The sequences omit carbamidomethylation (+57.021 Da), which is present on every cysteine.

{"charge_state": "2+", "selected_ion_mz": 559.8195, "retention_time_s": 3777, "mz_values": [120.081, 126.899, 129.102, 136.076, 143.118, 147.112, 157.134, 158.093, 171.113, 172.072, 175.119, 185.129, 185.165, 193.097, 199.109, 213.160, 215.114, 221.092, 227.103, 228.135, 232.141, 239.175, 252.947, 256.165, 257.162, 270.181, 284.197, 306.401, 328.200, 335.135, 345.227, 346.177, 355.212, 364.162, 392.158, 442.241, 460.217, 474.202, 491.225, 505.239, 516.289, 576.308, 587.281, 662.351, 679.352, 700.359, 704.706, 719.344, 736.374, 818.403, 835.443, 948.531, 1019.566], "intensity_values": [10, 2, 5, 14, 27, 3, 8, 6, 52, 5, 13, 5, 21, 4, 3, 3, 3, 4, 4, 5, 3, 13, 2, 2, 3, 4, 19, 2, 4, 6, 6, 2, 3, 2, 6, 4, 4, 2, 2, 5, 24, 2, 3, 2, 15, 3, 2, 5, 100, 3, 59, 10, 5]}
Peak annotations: immonium Y at 136.076, a2+ at 143.118, int. AI-CO at 157.134, y1-NH3+ at 158.093, b2+ at 171.113, int. GN at 172.072, y1+ at 175.119, int. AI at 185.129, int. IV-CO at 185.165, int. GY-CO at 193.097, int. IV at 213.160, y2-NH3+ at 215.114, int. GY at 221.092, int. NI at 228.135, y2+ at 232.141, int. IVG at 270.181, b3+ at 284.197, y3-NH3+ at 328.200, int. YGN at 335.135, y3+ at 345.227, int. GYGN at 392.158, y4-NH3+ at 442.241, y5+ at 516.289, y6+ at 679.352, y7-NH3+ at 719.344, y7+ at 736.374, y8+ at 835.443, y9+ at 948.531, y10+ at 1019.566
Best match: VAIVGYGNIGR - confident, 99%
Modifications: none; Source protein: Meso-diaminopimelate D-dehydrogenase (PMI0150, B4EU88); Taxon: Proteus mirabilis; Order not shown by the fragments: G7-N8

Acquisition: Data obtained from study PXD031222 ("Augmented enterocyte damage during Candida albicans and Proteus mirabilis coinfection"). The study covers Candida albicans and Proteus mirabilis HI4320. Recorded for this sample: strain: HI4320; medium: KBM cell culture medium; treatment: none (unconditioned medium); time: 5 h. Cleavage enzyme: trypsin. The instrument was Q Exactive HF.